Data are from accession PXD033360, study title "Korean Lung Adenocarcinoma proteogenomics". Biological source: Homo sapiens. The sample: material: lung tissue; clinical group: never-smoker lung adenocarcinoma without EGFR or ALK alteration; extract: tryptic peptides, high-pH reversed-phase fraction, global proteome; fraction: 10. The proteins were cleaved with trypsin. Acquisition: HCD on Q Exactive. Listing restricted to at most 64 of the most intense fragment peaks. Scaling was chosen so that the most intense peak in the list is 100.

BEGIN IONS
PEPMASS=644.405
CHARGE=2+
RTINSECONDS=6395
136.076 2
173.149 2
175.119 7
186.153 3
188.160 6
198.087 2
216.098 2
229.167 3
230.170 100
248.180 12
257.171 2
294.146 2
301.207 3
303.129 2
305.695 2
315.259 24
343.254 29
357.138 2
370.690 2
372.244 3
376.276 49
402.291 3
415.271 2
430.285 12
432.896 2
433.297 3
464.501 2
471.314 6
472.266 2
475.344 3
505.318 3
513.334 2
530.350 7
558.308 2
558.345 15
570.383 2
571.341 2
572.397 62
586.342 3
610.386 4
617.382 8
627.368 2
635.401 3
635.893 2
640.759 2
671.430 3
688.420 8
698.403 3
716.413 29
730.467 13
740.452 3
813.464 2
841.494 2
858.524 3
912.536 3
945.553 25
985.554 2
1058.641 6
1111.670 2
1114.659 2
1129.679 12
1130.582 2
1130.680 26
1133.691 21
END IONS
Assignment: (+229.16)-ISQSAPVK(+229.16)
P(correct): 99%
Mods: a TMT 6/10/11-plex tag on the N-terminus and a TMT 6/10/11-plex tag on K8
Elemental formula: C52[13C]8H104N12[15N]2O16
Intensity explained: 70%
Source protein: Transcriptional coactivator YAP1 (YAP1, P46937)
Position in protein: 273-280
Measured neutral mass: 1286.795 Da
Residues the ladder does not order: S4-A5
Identified fragments:
- int. SQ-H2O, 198.087
- int. SQ, 216.098
- intact tag, 230.170
- int. SQS, 303.129
- a1, 315.259
- b1, 343.254
- y1, 376.276
- a2, 402.291
- b2, 430.285
- y2, 475.344
- a3, 530.350
- b3, 558.345
- y3, 572.397
- b4-H2O, 627.368
- p-H2O 2+, 635.401
- p-NH3 2+, 635.893
- a5, 688.420
- b5-H2O, 698.403
- b5, 716.413
- y5, 730.467
- b6, 813.464
- y6-NH3, 841.494
- y6, 858.524
- b7, 912.536
- y7, 945.553